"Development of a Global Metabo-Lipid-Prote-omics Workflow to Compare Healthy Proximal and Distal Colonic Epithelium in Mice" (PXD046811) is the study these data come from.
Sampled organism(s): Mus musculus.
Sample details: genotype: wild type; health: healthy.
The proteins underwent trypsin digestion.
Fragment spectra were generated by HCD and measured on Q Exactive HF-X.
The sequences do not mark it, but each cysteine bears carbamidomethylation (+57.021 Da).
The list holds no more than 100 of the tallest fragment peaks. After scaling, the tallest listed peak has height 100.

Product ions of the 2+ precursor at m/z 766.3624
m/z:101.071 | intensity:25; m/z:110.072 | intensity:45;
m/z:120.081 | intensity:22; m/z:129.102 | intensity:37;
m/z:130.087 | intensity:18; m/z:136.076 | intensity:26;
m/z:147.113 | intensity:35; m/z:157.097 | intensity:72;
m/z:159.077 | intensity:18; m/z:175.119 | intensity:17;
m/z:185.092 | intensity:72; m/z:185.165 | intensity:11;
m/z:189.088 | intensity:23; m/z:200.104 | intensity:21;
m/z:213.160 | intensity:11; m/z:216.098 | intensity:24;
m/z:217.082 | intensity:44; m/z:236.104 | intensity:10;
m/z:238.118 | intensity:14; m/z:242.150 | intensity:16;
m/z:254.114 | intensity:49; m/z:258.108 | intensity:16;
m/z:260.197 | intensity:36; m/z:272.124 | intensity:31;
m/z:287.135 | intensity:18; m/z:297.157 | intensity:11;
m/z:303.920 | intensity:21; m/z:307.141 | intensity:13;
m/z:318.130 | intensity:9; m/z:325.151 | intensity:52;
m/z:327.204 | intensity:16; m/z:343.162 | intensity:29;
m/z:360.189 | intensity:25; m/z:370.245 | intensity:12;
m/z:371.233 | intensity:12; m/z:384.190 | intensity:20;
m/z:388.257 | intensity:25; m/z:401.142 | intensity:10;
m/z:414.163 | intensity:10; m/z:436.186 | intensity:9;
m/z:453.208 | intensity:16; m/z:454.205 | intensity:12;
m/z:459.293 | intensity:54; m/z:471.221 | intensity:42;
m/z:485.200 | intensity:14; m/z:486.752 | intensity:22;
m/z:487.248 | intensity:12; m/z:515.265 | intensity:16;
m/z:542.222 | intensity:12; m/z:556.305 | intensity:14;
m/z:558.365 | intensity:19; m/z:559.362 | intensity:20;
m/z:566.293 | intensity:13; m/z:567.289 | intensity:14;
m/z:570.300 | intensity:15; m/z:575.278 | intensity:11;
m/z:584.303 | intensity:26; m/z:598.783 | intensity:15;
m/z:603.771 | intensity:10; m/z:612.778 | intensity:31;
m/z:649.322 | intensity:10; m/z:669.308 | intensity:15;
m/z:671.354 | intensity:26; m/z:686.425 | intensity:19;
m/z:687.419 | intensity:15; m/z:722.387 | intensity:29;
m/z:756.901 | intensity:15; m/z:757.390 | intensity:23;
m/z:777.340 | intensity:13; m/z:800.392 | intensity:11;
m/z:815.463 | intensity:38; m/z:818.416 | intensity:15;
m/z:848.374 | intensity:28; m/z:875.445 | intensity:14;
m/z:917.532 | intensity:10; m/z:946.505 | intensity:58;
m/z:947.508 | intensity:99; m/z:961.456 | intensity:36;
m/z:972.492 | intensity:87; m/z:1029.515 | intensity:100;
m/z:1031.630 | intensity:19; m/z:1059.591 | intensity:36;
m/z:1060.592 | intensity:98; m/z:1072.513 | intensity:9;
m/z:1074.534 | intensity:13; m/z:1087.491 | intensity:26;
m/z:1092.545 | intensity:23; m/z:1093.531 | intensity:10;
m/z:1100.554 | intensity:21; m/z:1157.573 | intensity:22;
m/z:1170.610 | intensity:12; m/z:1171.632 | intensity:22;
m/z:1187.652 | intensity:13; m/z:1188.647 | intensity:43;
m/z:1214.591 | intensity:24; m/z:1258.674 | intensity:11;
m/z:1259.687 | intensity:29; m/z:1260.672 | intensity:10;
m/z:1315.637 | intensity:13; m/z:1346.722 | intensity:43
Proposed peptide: SETGGAGPGFTFTFR
How sure: 0.99
Mods: none; Formula: C69H98N18O22; Precursor mass error: -0.0 ppm; Protein match: DnaJ homolog subfamily B member 2 (Dnajb2, Q9QYI5)
Fragment matches: imm(F) 120.081 | y1 175.119 | a2 189.088 | int. TGG 216.098 | b2 217.082 | int. TGGA 287.135 | b3 318.130 | b5-H2O 414.163 | b6-H2O 485.200 | y8²⁺ 486.752 | y9²⁺ 515.265 | b7-H2O 542.222 | y4 570.300 | y13-H2O²⁺ 649.322 | y5 671.354 | y6 818.416 | y7 875.445 | y8 972.492 | y9 1029.515 | y10 1100.554 | y11 1157.573 | y12 1214.591 | y13 1315.637
Looks chimeric with: SPSAQLMEQVAQLK (2+, m/z 765.41): y1 147.113 | b2 185.092 | y2 260.197 | b3 272.124 | b4 343.162 | y3 388.257 | y4 459.293 | b5 471.221 | y5 558.365 | b6 584.303 | y6 686.425 | y7 815.463 | y8 946.505 | y9 1059.591 | y10 1187.652